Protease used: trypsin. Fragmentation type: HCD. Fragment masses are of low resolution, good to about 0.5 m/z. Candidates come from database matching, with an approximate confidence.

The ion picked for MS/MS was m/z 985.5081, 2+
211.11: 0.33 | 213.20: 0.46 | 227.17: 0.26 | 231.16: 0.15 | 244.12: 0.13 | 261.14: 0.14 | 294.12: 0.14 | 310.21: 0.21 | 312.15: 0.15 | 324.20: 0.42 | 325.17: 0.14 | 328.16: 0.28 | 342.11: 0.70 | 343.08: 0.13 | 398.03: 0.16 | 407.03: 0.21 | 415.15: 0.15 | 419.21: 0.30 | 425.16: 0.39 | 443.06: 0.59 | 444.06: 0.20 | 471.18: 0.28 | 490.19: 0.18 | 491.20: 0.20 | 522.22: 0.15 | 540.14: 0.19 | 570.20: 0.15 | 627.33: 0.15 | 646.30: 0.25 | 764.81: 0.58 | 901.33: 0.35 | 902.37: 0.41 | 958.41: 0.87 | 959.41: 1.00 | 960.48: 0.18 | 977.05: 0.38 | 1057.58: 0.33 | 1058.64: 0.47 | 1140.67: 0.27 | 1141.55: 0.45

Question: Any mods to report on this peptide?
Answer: Yes, the peptide bears oxidation on M8.

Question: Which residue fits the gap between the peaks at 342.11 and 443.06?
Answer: The difference is 100.95, which corresponds to threonine (T), residue mass 101.05.

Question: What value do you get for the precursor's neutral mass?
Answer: Applying (m/z − 1.00728) × 2 yields 1969.002 Da.

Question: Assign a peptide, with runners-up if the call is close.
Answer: DPETPIIM(+15.99)VGPGTGVAPFR (very high, 99%)

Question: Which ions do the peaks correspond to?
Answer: 213.20: b2, 342.11: b3, 415.15: a4, 419.21: y3, 425.16: b4-H2O, 443.06: b4, 444.06: b4 isotope, 490.19: y4, 522.22: b5-H2O, 540.14: b5, 646.30: y6, 764.81: y15++, 901.33: y9, 958.41: y10, 1057.58: y11

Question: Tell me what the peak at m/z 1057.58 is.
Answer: That peak, m/z 1057.58, is y11: the last 11 residues (VGPGTGVAPFR), charge 1+.

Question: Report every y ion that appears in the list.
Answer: y3, y4, y6, y9, y10, y11 and y15.

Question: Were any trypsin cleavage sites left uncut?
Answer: None were missed.

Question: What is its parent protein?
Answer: Bifunctional cytochrome P450/NADPH--P450 reductase 1 (cypD, O08394), residues 906 to 924; it is shared, with other genes numbering 1.